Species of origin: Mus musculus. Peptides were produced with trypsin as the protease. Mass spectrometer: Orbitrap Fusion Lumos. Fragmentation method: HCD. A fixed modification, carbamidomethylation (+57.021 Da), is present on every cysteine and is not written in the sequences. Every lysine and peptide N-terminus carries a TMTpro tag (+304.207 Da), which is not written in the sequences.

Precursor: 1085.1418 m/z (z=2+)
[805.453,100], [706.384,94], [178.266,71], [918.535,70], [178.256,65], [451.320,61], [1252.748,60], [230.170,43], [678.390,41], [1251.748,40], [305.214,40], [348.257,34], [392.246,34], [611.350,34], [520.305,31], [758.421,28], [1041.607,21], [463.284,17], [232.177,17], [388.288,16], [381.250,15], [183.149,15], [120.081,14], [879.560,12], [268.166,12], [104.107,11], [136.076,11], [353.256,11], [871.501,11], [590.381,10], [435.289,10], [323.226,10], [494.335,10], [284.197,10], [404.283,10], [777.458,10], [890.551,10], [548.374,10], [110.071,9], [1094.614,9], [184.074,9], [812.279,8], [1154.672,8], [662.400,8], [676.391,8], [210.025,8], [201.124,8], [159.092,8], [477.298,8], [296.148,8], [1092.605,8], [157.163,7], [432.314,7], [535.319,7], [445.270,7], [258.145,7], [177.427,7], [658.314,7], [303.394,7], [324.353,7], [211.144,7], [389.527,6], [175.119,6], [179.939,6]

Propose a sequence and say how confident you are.
SAGWVIPIGLLFCK
Assignment confidence: secure, 99%

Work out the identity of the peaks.
F immonium 120.081; W immonium 159.092; int IP-CO 183.149; int IP 211.144; int PIG 268.166; int IGL 284.197; cleaved tag 305.214; int IPIG 381.250; b1 392.246; a2 435.289; b2-H2O 445.270; y1 451.320; b2 463.284; int PIGLL 494.335; b3 520.305; y2 611.350; a4 678.390; b4 706.384; y3 758.421; a5 777.458; b5 805.453; y4 871.501; b6 918.535; y6 1041.607; y8 1251.748; y8 13C 1252.748